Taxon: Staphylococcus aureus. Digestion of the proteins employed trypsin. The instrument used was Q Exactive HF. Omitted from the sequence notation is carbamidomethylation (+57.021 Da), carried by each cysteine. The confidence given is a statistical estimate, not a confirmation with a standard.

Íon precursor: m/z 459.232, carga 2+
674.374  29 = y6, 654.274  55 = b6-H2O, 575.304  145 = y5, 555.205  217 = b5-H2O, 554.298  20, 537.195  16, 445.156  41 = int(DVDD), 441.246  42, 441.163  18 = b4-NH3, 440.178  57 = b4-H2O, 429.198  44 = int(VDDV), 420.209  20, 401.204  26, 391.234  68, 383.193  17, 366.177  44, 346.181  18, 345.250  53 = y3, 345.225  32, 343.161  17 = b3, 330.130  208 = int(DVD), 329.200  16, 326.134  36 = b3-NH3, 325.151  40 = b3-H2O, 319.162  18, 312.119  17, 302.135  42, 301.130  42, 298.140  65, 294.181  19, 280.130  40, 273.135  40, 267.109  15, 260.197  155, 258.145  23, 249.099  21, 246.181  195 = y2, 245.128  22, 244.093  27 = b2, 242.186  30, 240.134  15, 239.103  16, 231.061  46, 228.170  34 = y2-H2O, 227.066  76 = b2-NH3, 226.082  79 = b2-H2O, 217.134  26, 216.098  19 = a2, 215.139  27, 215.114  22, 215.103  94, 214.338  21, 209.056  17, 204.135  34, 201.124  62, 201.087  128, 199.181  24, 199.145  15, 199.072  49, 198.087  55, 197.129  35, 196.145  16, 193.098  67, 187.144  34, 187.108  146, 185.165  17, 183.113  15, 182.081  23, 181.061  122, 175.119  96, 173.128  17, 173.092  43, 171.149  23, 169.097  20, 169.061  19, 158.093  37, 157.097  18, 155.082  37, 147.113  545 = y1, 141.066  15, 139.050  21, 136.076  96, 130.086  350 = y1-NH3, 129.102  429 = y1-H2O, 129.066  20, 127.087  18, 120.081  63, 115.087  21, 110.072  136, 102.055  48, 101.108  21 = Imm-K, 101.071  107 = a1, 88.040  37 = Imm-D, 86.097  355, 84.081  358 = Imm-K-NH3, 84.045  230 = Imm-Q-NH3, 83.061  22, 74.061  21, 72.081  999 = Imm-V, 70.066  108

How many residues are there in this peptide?
8 residues long.

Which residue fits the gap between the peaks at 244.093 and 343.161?
The match is valine (V): gap 99.068, residue mass 99.068.

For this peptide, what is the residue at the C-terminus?
Lysine, symbol K.

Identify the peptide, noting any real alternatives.
#1 QDVDDVVK: 0.99

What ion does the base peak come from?
You are looking at Imm-V at m/z 72.081, which corresponds to the immonium ion of valine.

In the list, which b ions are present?
b2 and b3.

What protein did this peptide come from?
Pyrimidine-nucleoside phosphorylase (pdp, Q99SC3), residues 402 to 409.

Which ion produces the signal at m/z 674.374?
m/z 674.374 represents y6, namely the last 6 residues (VDDVVK), charge 1+.